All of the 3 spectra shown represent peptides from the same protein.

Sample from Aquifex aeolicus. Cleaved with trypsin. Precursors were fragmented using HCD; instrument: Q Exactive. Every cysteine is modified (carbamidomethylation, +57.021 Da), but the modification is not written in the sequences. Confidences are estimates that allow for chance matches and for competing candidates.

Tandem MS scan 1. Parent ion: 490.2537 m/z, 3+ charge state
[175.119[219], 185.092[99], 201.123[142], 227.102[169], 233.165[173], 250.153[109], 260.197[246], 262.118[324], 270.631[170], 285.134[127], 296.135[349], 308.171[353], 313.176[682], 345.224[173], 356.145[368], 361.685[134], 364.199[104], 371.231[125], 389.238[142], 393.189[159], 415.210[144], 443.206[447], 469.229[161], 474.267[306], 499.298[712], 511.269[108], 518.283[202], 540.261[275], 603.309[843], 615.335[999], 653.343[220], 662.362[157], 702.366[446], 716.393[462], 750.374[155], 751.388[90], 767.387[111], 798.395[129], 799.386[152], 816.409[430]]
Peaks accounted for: y2 (260.20) | y3 (389.24) | y4 (518.28) | y5 (615.34) | y5^2 (308.17) | y6 (702.37) | y7 (816.41) | b3 (296.14) | b4 (443.21) | b5 (540.26) | b5^2 (270.63) | b6 (653.34) | b7 (767.39) | y3-H2O (371.23) | y7-H2O (798.40) | y7-NH3 (799.39) | a4 (415.21) | internal SP (185.09) | internal PE (227.10) | internal HF (285.13) | internal PEE (356.15) | internal PEEL (469.23)
Candidate sequences:
1) GTHFPINSPEELK (very strong)

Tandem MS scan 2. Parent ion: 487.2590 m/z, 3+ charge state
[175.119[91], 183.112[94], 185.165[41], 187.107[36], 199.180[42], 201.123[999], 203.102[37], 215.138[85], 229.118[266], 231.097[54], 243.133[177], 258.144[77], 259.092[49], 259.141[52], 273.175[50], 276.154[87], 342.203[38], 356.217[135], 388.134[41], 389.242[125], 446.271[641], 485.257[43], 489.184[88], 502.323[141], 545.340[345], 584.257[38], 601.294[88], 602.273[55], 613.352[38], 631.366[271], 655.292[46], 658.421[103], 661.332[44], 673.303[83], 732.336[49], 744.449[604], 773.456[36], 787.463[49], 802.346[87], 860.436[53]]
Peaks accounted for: y1 (175.12) | y4 (446.27) | y5 (545.34) | y5^2 (273.18) | y6 (658.42) | y7 (787.46) | b2 (231.10) | b4 (489.18) | b5 (602.27) | b6 (673.30) | b7 (802.35) | y2-NH3 (259.14) | b5-H2O (584.26) | b6-H2O (655.29) | a2 (203.10) | internal ELV (342.20) | internal EEE (388.13)
Candidate sequences:
1) TEEEIAELVGLTR (very strong)

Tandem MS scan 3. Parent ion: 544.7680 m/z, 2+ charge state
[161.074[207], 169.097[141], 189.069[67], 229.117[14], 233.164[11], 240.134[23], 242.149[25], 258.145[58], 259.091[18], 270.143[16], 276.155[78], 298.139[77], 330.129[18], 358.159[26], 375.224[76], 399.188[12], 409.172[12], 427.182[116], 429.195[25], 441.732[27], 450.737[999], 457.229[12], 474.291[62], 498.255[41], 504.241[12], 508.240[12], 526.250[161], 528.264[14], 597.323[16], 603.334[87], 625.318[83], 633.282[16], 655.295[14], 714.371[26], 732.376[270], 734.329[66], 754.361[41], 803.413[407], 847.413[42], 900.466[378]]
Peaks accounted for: y2 (276.16) | y3 (375.22) | y4 (474.29) | y5 (603.33) | y6 (732.38) | y7 (803.41) | y8 (900.47) | y8^2 (450.74) | b2 (189.07) | y2-H2O (258.15) | y6-H2O (714.37) | y8-H2O^2 (441.73) | a2 (161.07) | internal PA (169.10) | internal EV (229.12) | internal EE (259.09) | internal PAE (298.14) | internal AEE (330.13) | internal EEV (358.16) | internal PAEE (427.18) | internal AEEV (429.20) | internal EEVV (457.23) | internal PAEEV (526.25) | internal PAEEVV (625.32)
Candidate sequences:
1) GMPAEEVVEK (very strong)

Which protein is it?
Bacterio-opsin activator (aq_2056, O67839).

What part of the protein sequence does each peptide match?
TEEEIAELVGLTR (61-73), GTHFPINSPEELK (155-167), GMPAEEVVEK (177-186).

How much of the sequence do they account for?
Of the 211 residues in the protein, the peptides cover 36, or 17%.